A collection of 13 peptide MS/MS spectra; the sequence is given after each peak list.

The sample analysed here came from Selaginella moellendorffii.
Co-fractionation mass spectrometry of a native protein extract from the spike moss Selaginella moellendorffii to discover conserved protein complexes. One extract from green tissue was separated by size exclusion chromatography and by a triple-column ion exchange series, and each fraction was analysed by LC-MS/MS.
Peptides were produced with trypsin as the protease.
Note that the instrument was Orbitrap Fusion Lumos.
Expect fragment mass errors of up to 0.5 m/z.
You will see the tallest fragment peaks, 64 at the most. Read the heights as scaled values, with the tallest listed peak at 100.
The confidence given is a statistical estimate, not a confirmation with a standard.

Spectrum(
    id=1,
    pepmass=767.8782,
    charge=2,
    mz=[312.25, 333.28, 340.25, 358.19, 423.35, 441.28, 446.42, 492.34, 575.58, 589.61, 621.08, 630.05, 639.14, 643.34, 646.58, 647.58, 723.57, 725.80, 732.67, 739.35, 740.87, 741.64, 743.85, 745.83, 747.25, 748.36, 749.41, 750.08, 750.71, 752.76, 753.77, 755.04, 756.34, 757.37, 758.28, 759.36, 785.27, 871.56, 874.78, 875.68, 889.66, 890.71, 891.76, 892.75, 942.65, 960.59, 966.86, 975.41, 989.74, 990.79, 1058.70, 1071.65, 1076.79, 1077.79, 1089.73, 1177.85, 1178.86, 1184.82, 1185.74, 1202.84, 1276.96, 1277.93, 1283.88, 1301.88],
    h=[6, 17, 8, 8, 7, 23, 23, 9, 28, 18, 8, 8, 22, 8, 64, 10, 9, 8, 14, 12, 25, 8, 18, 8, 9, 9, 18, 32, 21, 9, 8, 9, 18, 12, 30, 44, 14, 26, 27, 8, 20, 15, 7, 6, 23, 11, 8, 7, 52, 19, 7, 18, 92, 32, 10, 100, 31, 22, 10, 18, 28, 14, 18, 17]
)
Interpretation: EEVTSDDIAEIVSK
How sure: 0.99
Mods: none; Monoisotopic mass: 1533.7410 Da; Precursor mass error: +0.6 ppm; Intensity explained: 66%; Cleavages seen: 10 of 13
Peak annotations:
* 446.42 = y4+
* 575.58 = y5+
* 646.58 = y6+
* 874.78 = y8+
* 989.74 = y9+
* 1076.79 = y10+
* 1177.85 = y11+
* 589.61 = y11++
* 1276.96 = y12+
* 639.14 = y12++
* 889.66 = b8+
* 960.59 = b9+
* 1089.73 = b10+
* 1202.84 = b11+
* 1301.88 = b12+
* 1058.70 = y10-H2O+
* 340.25 = b3-H2O+
* 643.34 = b6-H2O+
* 871.56 = b8-H2O+
* 942.65 = b9-H2O+
* 1071.65 = b10-H2O+
* 1184.82 = b11-H2O+
* 1283.88 = b12-H2O+
* 759.36 = parent-H2O++
* 647.58 = y6+ 13C
* 875.68 = y8+ 13C
* 990.79 = y9+ 13C
* 1077.79 = y10+ 13C
* 1178.86 = y11+ 13C
* 1185.74 = b11-H2O+ 13C
* 1277.93 = y12+ 13C

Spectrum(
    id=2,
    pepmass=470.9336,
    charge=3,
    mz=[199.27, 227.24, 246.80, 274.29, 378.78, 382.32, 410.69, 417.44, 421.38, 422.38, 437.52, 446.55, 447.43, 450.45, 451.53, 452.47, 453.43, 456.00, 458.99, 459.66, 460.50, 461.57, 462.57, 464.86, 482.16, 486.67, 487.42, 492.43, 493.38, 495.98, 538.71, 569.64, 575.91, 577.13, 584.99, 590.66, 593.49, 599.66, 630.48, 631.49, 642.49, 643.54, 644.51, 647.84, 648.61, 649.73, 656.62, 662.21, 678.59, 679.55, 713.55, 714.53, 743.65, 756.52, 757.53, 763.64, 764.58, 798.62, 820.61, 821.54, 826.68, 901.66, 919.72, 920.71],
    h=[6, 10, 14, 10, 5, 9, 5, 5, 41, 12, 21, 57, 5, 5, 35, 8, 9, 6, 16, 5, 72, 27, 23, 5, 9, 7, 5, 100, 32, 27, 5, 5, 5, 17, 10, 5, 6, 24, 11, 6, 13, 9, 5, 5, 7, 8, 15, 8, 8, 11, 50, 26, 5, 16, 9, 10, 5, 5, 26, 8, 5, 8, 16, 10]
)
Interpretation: VNLHIADGVAFVR
How sure: 0.99
Mods: none; Monoisotopic mass: 1409.7779 Da; Precursor mass error: +0.7 ppm; Intensity explained: 49%; Cleavages seen: 6 of 12
Peak annotations:
* 274.29 = y2+
* 421.38 = y3+
* 492.43 = y4+
* 246.80 = y4++
* 599.66 = y11++
* 656.62 = y12++
* 820.61 = b8+
* 919.72 = b9+
* 460.50 = b9++
* 495.98 = b10++
* 569.64 = b11++
* 901.66 = b9-H2O+
* 451.53 = b9-H2O++
* 382.32 = y7++ or b7++
* 763.64 = y7+ or b7+
* 422.38 = y3+ 13C
* 493.38 = y4+ 13C
* 821.54 = b8+ 13C
* 920.71 = b9+ 13C

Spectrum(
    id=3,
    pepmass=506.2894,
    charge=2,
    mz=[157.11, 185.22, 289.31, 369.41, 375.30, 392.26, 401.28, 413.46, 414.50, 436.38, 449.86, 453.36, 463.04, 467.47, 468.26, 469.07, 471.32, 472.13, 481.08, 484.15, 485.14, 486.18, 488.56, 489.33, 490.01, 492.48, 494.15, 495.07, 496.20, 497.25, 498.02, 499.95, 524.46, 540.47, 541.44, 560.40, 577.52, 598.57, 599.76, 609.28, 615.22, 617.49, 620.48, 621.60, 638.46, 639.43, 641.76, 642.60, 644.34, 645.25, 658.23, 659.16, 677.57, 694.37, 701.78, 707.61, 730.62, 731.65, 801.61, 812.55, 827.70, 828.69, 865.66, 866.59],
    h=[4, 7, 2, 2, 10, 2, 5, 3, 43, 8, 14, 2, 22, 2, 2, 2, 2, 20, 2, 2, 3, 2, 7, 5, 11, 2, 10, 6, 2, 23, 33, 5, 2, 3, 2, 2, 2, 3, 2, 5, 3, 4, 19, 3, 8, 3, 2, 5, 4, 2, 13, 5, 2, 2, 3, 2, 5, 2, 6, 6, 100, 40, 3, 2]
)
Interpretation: SPPIEEVIK
How sure: 0.99
Mods: none; Monoisotopic mass: 1010.5648 Da; Precursor mass error: -0.6 ppm; Intensity explained: 50%; Cleavages seen: 6 of 8; Protein: Importin subunit alpha (SELMODRAFT_266556, D8QMK6)
Peak annotations:
* 488.56 = y4+
* 617.49 = y5+
* 730.62 = y6+
* 827.70 = y7+
* 414.50 = y7++
* 463.04 = y8++
* 185.22 = b2+
* 524.46 = b5+
* 865.66 = b8+
* 157.11 = a2+
* 497.25 = parent-H2O++
* 731.65 = y6+ 13C
* 828.69 = y7+ 13C
* 866.59 = b8+ 13C

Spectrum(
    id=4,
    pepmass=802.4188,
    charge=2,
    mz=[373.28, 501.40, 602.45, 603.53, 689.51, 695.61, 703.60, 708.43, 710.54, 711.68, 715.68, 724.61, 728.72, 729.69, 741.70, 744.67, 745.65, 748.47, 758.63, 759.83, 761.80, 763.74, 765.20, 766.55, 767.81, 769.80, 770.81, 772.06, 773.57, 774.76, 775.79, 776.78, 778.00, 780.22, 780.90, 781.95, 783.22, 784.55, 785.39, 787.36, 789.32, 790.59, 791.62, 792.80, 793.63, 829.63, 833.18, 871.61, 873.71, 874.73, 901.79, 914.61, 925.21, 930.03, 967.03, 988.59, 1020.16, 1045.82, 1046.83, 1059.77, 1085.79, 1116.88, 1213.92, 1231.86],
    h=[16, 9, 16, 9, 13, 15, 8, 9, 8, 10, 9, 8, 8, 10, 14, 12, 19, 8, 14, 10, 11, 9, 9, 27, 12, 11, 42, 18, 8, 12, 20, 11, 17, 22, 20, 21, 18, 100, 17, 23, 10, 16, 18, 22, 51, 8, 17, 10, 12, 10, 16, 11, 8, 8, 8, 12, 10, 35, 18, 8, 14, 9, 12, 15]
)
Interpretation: LTESGAGSVSLTQPTR
How sure: 0.99
Mods: none; Monoisotopic mass: 1602.8213 Da; Precursor mass error: +1.1 ppm; Intensity explained: 36%; Cleavages seen: 9 of 15
Peak annotations:
* 373.28 = y3+
* 501.40 = y4+
* 602.45 = y5+
* 715.68 = y6+
* 901.79 = y8+
* 988.59 = y9+
* 1045.82 = y10+
* 1116.88 = y11+
* 695.61 = y14++
* 703.60 = b8+
* 1231.86 = b13+
* 871.61 = b10-H2O+
* 1085.79 = b12-H2O+
* 784.55 = b9-H2O+ or y7-H2O+
* 793.63 = parent-H2O++
* 603.53 = y5+ 13C
* 1046.83 = y10+ 13C

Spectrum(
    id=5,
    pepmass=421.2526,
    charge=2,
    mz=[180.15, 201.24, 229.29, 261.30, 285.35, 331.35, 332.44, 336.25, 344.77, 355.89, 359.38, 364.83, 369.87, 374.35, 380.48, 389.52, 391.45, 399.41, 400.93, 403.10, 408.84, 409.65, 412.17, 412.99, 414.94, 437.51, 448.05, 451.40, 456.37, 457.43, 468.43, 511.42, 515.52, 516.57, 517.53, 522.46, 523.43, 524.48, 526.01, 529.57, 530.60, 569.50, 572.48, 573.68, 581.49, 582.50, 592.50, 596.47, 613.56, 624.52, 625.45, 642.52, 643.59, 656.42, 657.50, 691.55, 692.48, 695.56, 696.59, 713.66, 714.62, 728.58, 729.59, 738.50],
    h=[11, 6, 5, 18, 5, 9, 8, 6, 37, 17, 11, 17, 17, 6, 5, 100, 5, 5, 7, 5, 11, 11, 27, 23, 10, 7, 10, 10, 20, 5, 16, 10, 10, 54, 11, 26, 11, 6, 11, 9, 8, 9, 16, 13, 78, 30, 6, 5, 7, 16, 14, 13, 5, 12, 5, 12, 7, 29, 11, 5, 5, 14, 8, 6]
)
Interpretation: LM[+15.9949]IHIAK
How sure: 0.99
Mods: oxidation on M2; Monoisotopic mass: 840.4891 Da; Precursor mass error: +1.8 ppm; Intensity explained: 30%; Cleavages seen: 6 of 6
Peak annotations:
* 331.35 = y3+
* 468.43 = y4+
* 581.49 = y5+
* 728.58 = y6+
* 364.83 = y6++
* 261.30 = b2+
* 374.35 = b3+
* 511.42 = b4+
* 624.52 = b5+
* 695.56 = b6+
* 201.24 = y2-NH3+
* 451.40 = y4-NH3+
* 596.47 = a5+
* 582.50 = y5+ 13C
* 696.59 = b6+ 13C
* 729.59 = y6+ 13C

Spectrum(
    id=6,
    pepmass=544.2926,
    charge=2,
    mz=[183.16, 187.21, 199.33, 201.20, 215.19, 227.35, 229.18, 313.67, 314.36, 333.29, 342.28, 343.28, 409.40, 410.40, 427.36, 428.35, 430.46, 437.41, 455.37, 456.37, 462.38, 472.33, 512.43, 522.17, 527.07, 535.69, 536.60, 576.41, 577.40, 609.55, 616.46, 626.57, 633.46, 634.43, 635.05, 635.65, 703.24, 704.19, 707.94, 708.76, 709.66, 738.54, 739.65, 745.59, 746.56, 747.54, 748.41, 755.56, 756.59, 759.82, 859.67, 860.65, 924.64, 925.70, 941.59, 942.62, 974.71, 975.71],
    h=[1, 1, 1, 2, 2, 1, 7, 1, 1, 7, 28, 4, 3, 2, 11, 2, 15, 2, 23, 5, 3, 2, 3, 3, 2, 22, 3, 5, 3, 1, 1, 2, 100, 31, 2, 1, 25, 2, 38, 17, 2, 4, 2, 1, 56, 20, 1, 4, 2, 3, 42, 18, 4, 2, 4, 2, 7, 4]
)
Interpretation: LDILGNEWK
How sure: 0.99
Mods: none; Monoisotopic mass: 1086.5710 Da; Precursor mass error: -0.3 ppm; Intensity explained: 77%; Cleavages seen: 8 of 8
Peak annotations:
* 333.29 = y2+
* 462.38 = y3+
* 576.41 = y4+
* 633.46 = y5+
* 746.56 = y6+
* 859.67 = y7+
* 430.46 = y7++
* 974.71 = y8+
* 229.18 = b2+
* 342.28 = b3+
* 455.37 = b4+
* 512.43 = b5+
* 755.56 = b7+
* 941.59 = b8+
* 738.54 = b7-NH3+
* 924.64 = b8-NH3+
* 427.36 = a4+
* 535.69 = parent-H2O++
* 456.37 = b4+ 13C
* 577.40 = y4+ 13C
* 634.43 = y5+ 13C
* 739.65 = b7-NH3+ 13C
* 747.54 = y6+ 13C
* 756.59 = b7+ 13C
* 860.65 = y7+ 13C
* 925.70 = b8-NH3+ 13C
* 942.62 = b8+ 13C
* 975.71 = y8+ 13C

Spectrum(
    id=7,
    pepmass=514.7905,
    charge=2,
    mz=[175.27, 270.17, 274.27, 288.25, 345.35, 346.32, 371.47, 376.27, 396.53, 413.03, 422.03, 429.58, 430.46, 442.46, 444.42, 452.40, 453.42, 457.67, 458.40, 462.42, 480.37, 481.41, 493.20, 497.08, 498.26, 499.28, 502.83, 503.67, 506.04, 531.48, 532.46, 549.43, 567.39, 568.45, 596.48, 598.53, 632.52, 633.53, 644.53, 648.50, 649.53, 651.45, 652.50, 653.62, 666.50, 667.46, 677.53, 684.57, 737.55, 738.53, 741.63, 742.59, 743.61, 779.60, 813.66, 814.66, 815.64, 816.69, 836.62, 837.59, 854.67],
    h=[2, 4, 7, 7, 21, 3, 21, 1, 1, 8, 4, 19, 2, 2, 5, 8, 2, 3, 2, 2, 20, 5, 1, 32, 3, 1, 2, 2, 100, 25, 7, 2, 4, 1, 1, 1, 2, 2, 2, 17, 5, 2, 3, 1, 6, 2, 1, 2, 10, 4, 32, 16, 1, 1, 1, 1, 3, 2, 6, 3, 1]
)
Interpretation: EGTPISVAVR
How sure: 0.99
Mods: none; Monoisotopic mass: 1027.5662 Da; Precursor mass error: +0.2 ppm; Intensity explained: 69%; Cleavages seen: 7 of 9
Peak annotations:
* 175.27 = y1+
* 274.27 = y2+
* 345.35 = y3+
* 444.42 = y4+
* 531.48 = y5+
* 741.63 = y7+
* 371.47 = y7++
* 422.03 = y8++
* 288.25 = b3+
* 413.03 = y8-H2O++
* 270.17 = b3-H2O+
* 480.37 = b5-H2O+
* 567.39 = b6-H2O+
* 666.50 = b7-H2O+
* 737.55 = b8-H2O+
* 836.62 = b9-H2O+
* 506.04 = parent-H2O++
* 481.41 = b5-H2O+ 13C
* 532.46 = y5+ 13C
* 568.45 = b6-H2O+ 13C
* 667.46 = b7-H2O+ 13C
* 738.53 = b8-H2O+ 13C
* 742.59 = y7+ 13C

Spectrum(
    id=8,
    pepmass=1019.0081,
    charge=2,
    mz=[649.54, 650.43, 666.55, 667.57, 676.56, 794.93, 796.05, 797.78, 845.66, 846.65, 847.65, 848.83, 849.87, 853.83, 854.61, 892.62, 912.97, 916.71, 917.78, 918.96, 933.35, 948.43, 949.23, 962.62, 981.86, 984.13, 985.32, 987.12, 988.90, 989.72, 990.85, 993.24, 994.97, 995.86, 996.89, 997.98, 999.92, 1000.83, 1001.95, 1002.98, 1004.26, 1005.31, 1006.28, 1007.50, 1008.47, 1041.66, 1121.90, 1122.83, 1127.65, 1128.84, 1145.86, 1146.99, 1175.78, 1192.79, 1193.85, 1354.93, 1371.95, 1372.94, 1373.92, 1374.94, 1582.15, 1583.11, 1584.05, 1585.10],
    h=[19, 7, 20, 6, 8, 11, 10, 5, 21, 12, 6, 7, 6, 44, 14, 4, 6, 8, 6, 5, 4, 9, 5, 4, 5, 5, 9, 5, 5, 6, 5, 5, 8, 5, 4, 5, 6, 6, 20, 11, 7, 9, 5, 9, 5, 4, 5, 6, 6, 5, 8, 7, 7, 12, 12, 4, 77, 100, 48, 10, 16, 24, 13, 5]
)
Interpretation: AAAQNPIPETQAPVDDMIR
How sure: 0.99
Mods: none; Monoisotopic mass: 2035.9997 Da; Precursor mass error: +1.0 ppm; Intensity explained: 32%; Cleavages seen: 7 of 18; Protein: GRAM domain-containing protein (SELMODRAFT_109689, D8S6U6)
Peak annotations:
* 845.66 = y7+
* 916.71 = y8+
* 1145.86 = y10+
* 1371.95 = y12+
* 1582.15 = y14+
* 848.83 = y15++
* 948.43 = y17++
* 666.55 = b7+
* 892.62 = b9+
* 1121.90 = b11+
* 1192.79 = b12+
* 1354.93 = y12-NH3+
* 1175.78 = b12-NH3+
* 649.54 = y5+ or b7-NH3+
* 667.57 = b7+ 13C
* 846.65 = y7+ 13C
* 1146.99 = y10+ 13C

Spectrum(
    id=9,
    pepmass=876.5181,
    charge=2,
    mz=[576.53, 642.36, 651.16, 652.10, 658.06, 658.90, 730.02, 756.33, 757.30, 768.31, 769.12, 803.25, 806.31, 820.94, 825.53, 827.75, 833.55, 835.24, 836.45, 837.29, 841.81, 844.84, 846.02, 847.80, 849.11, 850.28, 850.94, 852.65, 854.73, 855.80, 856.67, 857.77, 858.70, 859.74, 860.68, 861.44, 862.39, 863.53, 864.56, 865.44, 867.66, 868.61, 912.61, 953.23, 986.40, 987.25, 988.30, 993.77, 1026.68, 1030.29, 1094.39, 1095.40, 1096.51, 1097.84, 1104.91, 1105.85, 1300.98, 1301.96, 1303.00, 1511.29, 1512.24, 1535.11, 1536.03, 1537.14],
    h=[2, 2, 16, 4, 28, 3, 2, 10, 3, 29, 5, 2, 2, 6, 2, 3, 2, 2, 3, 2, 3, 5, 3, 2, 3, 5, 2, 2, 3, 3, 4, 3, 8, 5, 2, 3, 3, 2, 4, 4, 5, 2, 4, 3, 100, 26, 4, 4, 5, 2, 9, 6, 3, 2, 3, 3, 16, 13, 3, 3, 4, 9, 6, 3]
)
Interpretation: LKPIPVGTSSDLLVGQK
How sure: 0.90
Mods: none; Monoisotopic mass: 1751.0193 Da; Precursor mass error: +1.3 ppm; Intensity explained: 14%; Cleavages seen: 3 of 16
Peak annotations:
* 1104.91 = y11+
* 1300.98 = y13+
* 651.16 = y13++
* 756.33 = y15++
* 841.81 = y8-H2O+
* 1301.96 = y13+ 13C

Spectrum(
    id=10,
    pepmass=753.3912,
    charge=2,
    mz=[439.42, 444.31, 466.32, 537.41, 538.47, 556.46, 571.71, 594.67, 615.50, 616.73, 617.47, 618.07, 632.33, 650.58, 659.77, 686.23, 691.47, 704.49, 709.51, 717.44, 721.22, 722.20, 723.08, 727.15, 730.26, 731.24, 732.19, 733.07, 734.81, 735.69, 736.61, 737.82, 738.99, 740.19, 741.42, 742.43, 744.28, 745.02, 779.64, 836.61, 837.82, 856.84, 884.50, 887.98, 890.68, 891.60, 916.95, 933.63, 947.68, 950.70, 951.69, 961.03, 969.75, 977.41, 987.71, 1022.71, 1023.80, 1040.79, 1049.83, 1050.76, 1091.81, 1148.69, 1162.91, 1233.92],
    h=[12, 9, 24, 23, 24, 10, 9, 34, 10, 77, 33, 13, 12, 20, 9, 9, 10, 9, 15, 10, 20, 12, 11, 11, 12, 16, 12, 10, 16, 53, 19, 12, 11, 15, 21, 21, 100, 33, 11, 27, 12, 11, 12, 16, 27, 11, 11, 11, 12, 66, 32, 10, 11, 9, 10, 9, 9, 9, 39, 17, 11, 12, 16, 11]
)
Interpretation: GGGTALVNGELAYQR
How sure: 0.99
Mods: none; Monoisotopic mass: 1504.7634 Da; Precursor mass error: +2.9 ppm; Intensity explained: 42%; Cleavages seen: 9 of 14; Protein: TauD/TfdA-like domain-containing protein (SELMODRAFT_66708, D8R395)
Peak annotations:
* 466.32 = y3+
* 537.41 = y4+
* 650.58 = y5+
* 779.64 = y6+
* 836.61 = y7+
* 950.70 = y8+
* 1049.83 = y9+
* 1162.91 = y10+
* 1233.92 = y11+
* 617.47 = y11++
* 556.46 = b7+
* 969.75 = b11+
* 1040.79 = b12+
* 439.42 = b6-H2O+
* 538.47 = b7-H2O+
* 709.51 = b9-H2O+
* 1022.71 = b12-H2O+
* 744.28 = parent-H2O++
* 951.69 = y8+ 13C
* 1050.76 = y9+ 13C

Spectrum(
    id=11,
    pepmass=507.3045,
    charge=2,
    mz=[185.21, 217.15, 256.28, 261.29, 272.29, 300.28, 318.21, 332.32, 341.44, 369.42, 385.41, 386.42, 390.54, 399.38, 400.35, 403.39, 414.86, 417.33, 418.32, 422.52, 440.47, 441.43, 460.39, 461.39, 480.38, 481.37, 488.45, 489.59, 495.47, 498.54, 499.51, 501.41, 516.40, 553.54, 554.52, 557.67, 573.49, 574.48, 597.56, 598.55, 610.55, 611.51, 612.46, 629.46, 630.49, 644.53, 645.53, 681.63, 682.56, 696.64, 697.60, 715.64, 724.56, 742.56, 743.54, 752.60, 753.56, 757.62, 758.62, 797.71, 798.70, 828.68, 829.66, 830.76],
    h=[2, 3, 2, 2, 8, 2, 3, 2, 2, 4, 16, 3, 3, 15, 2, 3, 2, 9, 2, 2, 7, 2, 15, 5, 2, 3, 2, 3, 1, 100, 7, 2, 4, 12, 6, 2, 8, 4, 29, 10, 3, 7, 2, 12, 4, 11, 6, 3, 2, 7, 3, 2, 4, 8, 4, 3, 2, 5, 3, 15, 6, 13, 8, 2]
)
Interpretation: SETVVILPR
How sure: 0.99
Mods: none; Monoisotopic mass: 1012.5917 Da; Precursor mass error: +2.7 ppm; Intensity explained: 39%; Cleavages seen: 6 of 8
Peak annotations:
* 272.29 = y2+
* 385.41 = y3+
* 597.56 = y5+
* 696.64 = y6+
* 797.71 = y7+
* 217.15 = b2+
* 318.21 = b3+
* 417.33 = b4+
* 516.40 = b5+
* 629.46 = b6+
* 742.56 = b7+
* 300.28 = b3-H2O+
* 611.51 = b6-H2O+
* 724.56 = b7-H2O+
* 399.38 = y7++ or b4-H2O+
* 386.42 = y3+ 13C
* 418.32 = b4+ 13C
* 598.55 = y5+ 13C
* 612.46 = b6-H2O+ 13C
* 630.49 = b6+ 13C
* 697.60 = y6+ 13C
* 743.54 = b7+ 13C
* 798.70 = y7+ 13C

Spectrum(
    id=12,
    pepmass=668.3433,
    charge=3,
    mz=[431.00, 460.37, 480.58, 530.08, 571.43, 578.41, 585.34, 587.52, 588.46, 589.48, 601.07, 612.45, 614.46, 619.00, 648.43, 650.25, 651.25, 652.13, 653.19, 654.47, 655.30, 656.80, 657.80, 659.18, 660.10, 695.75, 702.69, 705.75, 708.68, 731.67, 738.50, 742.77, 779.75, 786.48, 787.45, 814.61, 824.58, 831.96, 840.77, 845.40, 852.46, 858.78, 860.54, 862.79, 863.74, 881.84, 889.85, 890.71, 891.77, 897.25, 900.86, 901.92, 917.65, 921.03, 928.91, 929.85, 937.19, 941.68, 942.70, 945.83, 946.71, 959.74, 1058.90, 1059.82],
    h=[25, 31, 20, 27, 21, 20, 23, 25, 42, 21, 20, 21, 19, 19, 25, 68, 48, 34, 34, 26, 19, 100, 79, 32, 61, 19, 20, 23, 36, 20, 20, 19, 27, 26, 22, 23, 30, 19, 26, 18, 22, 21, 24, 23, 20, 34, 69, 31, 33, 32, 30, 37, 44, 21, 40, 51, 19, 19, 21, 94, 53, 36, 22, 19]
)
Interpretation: QTMASLVEVVDELQQQGK
How sure: 0.90
Mods: none; Monoisotopic mass: 2002.0041 Da; Precursor mass error: +2.0 ppm; Intensity explained: 29%; Cleavages seen: 9 of 17; Protein: protein-disulfide reductase (SELMODRAFT_440252, D8RAI0)
Peak annotations:
* 460.37 = y4+
* 588.46 = y5+
* 945.83 = y8+
* 786.48 = y14++
* 731.67 = b7+
* 860.54 = b8+
* 959.74 = b9+
* 480.58 = b9++
* 1058.90 = b10+
* 530.08 = b10++
* 587.52 = b11++
* 708.68 = b13++
* 900.86 = b16++
* 571.43 = y5-NH3+
* 614.46 = b6-H2O+
* 891.77 = b16-H2O++
* 589.48 = y5+ 13C
* 946.71 = y8+ 13C

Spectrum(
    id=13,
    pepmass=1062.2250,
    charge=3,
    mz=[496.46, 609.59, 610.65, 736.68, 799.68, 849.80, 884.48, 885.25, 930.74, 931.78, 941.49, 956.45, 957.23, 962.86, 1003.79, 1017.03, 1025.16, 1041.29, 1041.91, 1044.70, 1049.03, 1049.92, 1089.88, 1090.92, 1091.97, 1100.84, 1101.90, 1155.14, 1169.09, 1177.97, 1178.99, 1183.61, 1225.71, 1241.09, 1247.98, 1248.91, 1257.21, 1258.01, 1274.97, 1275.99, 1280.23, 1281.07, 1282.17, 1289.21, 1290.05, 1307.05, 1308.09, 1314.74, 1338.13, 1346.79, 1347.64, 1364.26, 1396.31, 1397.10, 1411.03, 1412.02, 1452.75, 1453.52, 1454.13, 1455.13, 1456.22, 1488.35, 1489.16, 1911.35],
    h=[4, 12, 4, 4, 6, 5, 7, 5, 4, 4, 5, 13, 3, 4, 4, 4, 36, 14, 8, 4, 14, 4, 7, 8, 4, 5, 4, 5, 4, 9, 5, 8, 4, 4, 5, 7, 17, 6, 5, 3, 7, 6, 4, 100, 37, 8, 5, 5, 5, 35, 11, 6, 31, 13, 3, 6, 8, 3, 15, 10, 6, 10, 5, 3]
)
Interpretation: IPAIVDPNGPDGKPM[+15.9949]NVFESGAILLYLAEK
How sure: 0.90
Mods: oxidation on M15; Monoisotopic mass: 3183.6526 Da; Precursor mass error: +0.2 ppm; Intensity explained: 24%; Cleavages seen: 11 of 29
Peak annotations:
* 736.68 = y6+
* 849.80 = y7+
* 962.86 = y8+
* 1090.92 = y10+
* 1177.97 = y11+
* 1307.05 = y12+
* 1454.13 = y13+
* 1911.35 = y17+
* 956.45 = y17++
* 1049.03 = y19++
* 1183.61 = y22++
* 609.59 = b6+
* 1089.88 = b11+
* 1274.97 = b13+
* 1411.03 = b27-H2O++
* 610.65 = b6+ 13C
* 1091.97 = y10+ 13C
* 1178.99 = y11+ 13C
* 1275.99 = b13+ 13C
* 1308.09 = y12+ 13C
* 1455.13 = y13+ 13C